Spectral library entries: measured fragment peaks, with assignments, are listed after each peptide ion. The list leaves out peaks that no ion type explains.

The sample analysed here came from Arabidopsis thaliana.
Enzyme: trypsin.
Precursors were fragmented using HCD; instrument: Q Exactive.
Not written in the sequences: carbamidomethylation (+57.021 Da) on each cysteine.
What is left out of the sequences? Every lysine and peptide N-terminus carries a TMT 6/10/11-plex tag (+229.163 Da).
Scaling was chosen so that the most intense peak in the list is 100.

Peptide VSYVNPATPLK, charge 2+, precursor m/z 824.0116
230.173 100 cleaved tag
301.248 31 a1
329.243 30 b1
376.283 50 y1
416.277 36 b2
551.353 20 a3
561.329 8 b3-H2O
579.343 47 b3
586.419 97 y3
650.410 13 a4
678.411 46 b4
687.477 18 y4
764.465 12 a5
792.456 63 b5
855.559 51 y6
960.557 16 b7
969.614 16 y7
1061.616 13 b8
Chance of being right: 99%

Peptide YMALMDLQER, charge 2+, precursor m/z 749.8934
112.089 11 imm. R-NH3
136.078 33 imm. Y
158.095 16 y1-NH3
175.122 63 y1
230.174 100 cleaved tag
242.154 4 internal LQ
247.079 4 internal MD
287.141 4 y2-NH3
304.168 4 y2
360.165 6 internal LMD
365.245 22 a1
393.240 29 b1
415.202 4 y3-NH3
432.224 5 y3
496.291 6 a2
524.286 17 b2
545.313 61 y4
595.323 26 b3
660.336 7 y5
708.410 24 b4
791.396 6 y6
792.389 5 y6 isotope
904.482 4 y7
954.479 29 b6
975.517 6 y8
1106.554 9 y9
1324.657 5 b9
Chance of being right: 99%

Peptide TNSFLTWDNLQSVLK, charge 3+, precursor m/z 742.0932
120.082 18 imm. F
159.094 100 imm. W
200.142 6 internal NL-CO
228.137 5 internal NL
230.080 6 internal DN
230.173 43 cleaved tag
260.142 6 internal TW-CO
288.137 7 internal TW
302.117 6 internal WD
376.280 76 y1
403.167 5 internal TWD
445.266 6 b2
489.366 72 y2
532.299 16 b3
588.436 18 y3
651.374 11 a4
675.471 39 y4
679.369 40 b4
764.461 7 a5
785.518 5 y5-H2O
786.503 11 y5-NH3
792.455 43 b5
803.531 16 y5
865.504 4 a6
875.493 17 b6-H2O
893.504 35 b6
1194.612 12 b8
1308.658 10 b9
Chance of being right: 99%

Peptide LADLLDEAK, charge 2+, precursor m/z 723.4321
230.169 100 cleaved tag
315.258 14 a1
343.252 14 b1
376.273 36 y1
414.294 14 b2
415.290 6 b2 isotope
447.311 20 y2
529.316 29 b3
576.357 13 y3
642.390 13 b4
691.370 10 y4
870.508 6 b6
917.543 4 y6
Chance of being right: 99%

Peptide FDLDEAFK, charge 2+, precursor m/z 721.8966
120.080 27 imm. F
230.169 100 cleaved tag
349.242 9 a1
376.274 45 y1
377.283 4 y1 isotope
492.263 41 b2
523.342 15 y2
577.356 3 a3
594.379 16 y3
605.349 7 b3
705.411 5 y4-H2O
713.387 2 p-NH3++
821.420 7 y5-NH3
838.446 10 y5
849.415 22 b5
892.463 5 a6
920.452 19 b6
951.530 16 y6
1066.557 12 y7
Chance of being right: 99%